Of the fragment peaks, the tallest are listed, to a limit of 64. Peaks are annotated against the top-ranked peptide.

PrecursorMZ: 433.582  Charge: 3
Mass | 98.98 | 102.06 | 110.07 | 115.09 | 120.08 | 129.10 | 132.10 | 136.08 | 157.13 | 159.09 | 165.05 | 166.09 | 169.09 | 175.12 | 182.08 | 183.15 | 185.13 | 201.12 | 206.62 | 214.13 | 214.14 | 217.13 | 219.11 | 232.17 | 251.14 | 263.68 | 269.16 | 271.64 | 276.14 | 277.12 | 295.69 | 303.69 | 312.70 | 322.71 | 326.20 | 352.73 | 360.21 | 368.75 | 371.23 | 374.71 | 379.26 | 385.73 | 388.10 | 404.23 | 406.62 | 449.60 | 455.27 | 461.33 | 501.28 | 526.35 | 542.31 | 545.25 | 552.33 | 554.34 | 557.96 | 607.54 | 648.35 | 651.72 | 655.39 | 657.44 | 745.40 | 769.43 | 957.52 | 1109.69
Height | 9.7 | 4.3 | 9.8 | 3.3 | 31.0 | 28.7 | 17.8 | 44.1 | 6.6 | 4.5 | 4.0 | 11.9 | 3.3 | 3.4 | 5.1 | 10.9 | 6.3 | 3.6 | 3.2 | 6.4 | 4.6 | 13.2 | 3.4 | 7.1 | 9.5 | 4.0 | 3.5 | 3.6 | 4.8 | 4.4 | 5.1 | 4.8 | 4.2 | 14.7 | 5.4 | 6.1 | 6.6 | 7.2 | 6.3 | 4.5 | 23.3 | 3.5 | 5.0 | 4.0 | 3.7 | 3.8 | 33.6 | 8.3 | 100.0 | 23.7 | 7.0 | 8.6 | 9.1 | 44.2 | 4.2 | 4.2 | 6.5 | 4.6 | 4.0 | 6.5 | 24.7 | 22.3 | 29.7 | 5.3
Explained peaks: 175.12 y1 +R, 404.23 y3 +TQ, 501.28 y4 +P, 251.14 y4^2+, 648.35 y5 +F, 745.40 y6 +P, 214.13 b2 +GR, 455.27 b4 +IQ, 554.34 b5 +V, 326.20 b6^2+ +P, 269.16 b5-NH3^2+, 526.35 a5, 120.08 imm F
Suggested sequence: GRIQVPFPTQR, probability 99%
Share of listed intensity explained: 40%
Species: Homo sapiens

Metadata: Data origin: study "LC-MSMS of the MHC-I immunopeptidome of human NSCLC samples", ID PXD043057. The sample analysed here came from Homo sapiens. Sample conditions: material: lung tumor tissue; clinical group: non-small cell lung carcinoma; extract: MHC class I immunoprecipitation (W6/32), eluted peptides. Digestion: none; peptides measured without protease treatment. Mass spectrometer: orbitrap.